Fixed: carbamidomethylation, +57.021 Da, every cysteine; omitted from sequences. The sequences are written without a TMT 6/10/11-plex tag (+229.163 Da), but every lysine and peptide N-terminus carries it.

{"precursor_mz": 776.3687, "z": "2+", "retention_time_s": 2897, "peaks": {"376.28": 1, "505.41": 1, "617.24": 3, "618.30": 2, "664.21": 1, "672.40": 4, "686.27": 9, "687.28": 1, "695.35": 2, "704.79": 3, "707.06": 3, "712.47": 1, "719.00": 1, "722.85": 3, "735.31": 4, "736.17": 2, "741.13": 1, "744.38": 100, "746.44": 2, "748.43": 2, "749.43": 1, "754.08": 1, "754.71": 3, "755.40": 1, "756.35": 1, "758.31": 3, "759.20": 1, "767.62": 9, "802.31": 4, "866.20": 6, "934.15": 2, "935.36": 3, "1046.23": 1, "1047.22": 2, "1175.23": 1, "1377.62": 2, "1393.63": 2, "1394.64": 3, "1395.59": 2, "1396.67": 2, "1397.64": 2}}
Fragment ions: 686.27: y5, 866.20: b6, 767.62: p-H2O(2+), 687.28: y5 isotope
Assignment: TM(+15.99)SVSDFNYSR
Assignment confidence: good
Mods: oxidation on M2 | Chemical formula: C63[13C]4H103N16[15N]O23S | Source protein: Erbin (ERBIN, Q96RT1)

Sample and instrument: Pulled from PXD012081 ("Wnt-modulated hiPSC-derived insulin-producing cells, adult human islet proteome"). Biological source: Homo sapiens. Sample details: run type: fraction series; material: hiPSC-derived pancreatic endocrine cells and adult pancreatic islets (mixed in TMT pool); extract: basic pH reversed-phase peptide fraction. Proteins were subjected to digestion with trypsin. Data were collected with CID fragmentation on Orbitrap Fusion. Fragments were measured at unit resolution, so match them within 0.5 m/z.